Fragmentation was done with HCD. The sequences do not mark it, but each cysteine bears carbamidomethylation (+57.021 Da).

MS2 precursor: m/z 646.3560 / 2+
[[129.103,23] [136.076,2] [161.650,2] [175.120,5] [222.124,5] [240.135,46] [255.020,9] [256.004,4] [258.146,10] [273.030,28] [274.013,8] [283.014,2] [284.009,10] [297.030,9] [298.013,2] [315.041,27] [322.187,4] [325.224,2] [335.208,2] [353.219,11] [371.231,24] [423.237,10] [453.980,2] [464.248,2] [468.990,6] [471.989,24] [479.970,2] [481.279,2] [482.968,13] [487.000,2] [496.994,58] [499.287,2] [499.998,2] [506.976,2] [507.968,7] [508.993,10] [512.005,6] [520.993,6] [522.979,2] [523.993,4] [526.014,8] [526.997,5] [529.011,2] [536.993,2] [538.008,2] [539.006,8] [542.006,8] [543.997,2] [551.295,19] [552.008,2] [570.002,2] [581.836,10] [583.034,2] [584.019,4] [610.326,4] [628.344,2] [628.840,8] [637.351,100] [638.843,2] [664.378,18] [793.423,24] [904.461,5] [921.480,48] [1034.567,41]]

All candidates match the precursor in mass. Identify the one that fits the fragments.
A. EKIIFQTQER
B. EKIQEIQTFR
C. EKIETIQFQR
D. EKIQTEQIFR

The answer is B. Counting the matched b and y ions gives 6 for A, 12 for B, 6 for C and 9 for D.

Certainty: high
Fragment ions: y1 175.120, y2 322.187, y3 423.237, y4 551.295, y5 664.378, y6 793.423, y7 921.480, y8 1034.567, y9++ 581.836, b2 258.146, b3 371.231, b4 499.287, y7-NH3 904.461, b2-H2O 240.135, b3-H2O 353.219, b4-H2O 481.279, b5-H2O 610.326, p-H2O++ 637.351